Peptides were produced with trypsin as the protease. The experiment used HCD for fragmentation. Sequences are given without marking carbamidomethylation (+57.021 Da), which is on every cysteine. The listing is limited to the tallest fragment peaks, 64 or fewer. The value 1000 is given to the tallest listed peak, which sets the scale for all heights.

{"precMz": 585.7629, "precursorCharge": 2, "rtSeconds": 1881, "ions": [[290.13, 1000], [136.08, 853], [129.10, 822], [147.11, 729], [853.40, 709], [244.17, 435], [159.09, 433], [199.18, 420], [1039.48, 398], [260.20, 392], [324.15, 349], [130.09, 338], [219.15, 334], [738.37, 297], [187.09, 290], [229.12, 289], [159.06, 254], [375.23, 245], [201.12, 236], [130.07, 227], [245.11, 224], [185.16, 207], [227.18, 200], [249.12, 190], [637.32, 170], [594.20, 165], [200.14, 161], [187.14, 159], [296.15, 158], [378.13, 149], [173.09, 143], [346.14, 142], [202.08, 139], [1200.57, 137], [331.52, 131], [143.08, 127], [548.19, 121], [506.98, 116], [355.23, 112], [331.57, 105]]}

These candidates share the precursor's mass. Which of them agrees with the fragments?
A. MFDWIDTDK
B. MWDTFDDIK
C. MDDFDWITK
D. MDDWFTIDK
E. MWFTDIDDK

Best fit: B
The number of matched b and y ions is 3 for A, 7 for B, 2 for C, 4 for D and 3 for E.

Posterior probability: 99%
Marked peaks:
129.10	y1-H2O
130.09	y1-NH3
147.11	y1
159.09	imm W
260.20	y2
290.13	a2
375.23	y3
378.13	internal-FDD
637.32	y5
738.37	y6
853.40	y7
1039.48	y8